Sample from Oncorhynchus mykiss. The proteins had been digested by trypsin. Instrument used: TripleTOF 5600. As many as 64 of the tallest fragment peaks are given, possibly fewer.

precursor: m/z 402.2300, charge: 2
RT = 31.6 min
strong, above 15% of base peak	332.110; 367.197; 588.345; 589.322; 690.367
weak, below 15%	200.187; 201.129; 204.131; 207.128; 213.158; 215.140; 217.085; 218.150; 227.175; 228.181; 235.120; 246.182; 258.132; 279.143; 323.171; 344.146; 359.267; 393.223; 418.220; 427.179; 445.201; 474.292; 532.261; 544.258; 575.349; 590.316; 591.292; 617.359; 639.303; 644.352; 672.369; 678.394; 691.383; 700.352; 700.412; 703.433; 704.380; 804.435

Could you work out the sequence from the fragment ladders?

The precursor appears at m/z 402.2300 with charge 2+; its neutral mass is 802.445 Da.

For the y series, read from the C-terminus and start from water plus a proton (19.018):
y2 246.182: +227.164 = perhaps K + V (order unknown)
y3 359.267: +113.085 = L/I
y4 474.292: +115.025 = D
y5 589.322: +115.030 = D
y6 690.367: +101.045 = T
Taking the last y ion from MH+ leaves 113.09 = L/I

What the steps support is LTDDL[227.164]; they leave the rest open. I and L are not distinguished.

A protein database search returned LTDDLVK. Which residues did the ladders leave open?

227.164 Da is VK, whose residues add up to 227.163.
The peptide's calculated mass is 802.444 Da.

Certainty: high
Fragment ions:
m/z 690.367: y6
m/z 589.322: y5
m/z 332.110: internal TDD
m/z 474.292: y4
m/z 393.223: prec-H2O²⁺
m/z 215.140: b2
m/z 359.267: y3
m/z 427.179: b4-H2O
m/z 344.146: internal DDL
m/z 246.182: y2
m/z 217.085: internal TD